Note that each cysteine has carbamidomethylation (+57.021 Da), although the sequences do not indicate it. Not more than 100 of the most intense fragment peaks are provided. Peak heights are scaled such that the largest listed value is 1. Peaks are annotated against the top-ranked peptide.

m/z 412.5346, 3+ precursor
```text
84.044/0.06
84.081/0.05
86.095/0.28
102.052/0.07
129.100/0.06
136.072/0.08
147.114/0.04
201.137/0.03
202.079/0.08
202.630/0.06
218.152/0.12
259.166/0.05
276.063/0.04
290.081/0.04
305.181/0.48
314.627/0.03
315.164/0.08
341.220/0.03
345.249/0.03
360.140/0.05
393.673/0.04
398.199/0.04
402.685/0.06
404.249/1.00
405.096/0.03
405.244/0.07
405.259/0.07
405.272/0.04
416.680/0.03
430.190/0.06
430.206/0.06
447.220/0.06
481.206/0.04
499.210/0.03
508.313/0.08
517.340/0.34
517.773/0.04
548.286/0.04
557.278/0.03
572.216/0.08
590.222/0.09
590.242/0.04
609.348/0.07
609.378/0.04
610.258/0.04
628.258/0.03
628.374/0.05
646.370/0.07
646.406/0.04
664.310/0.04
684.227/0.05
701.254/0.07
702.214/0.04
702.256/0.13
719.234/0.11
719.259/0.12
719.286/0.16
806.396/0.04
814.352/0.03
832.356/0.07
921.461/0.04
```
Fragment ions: {"147.114": "y1 +K", "218.152": "y2 +A", "305.181": "y3 +S", "404.249": "y4 +V", "202.630": "y4(2+)", "517.340": "y5 +I", "259.166": "y5(2+)", "646.370": "y6 +E", "806.396": "y7 +C", "517.773": "y9(2+) +LD", "202.079": "b2 +NS", "315.164": "b3 +L", "430.190": "b4 +D", "590.222": "b5 +C", "719.259": "b6 +E", "832.356": "b7 +I", "129.100": "y1-18", "628.374": "y6-18", "572.216": "b5-18", "701.254": "b6-18", "814.352": "b7-18", "276.063": "int. DC", "290.081": "int. CE", "84.044": "E-18 immonium", "84.081": "K-17 immonium", "86.095": "L/I immonium"}
First choice: NSLDCEIVSAK
Confidence: confident, 99%
Other candidates: n/a
Modifications: only the fixed ones
Chemical formula: C50H86N14O20S
Bonds covered: 9 of 10
Protein: Adenylyl cyclase-associated protein 1 (CAP1, Q01518)
Position in protein: 423-433
Precursor neutral mass: 1234.582 Da

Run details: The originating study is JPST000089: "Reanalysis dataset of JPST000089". Taxon: Homo sapiens. The sample: strain: TIG-120; material: dermal fibroblast cells. Proteins were proteolysed with trypsin. What were the spectra measured on? TripleTOF 5600.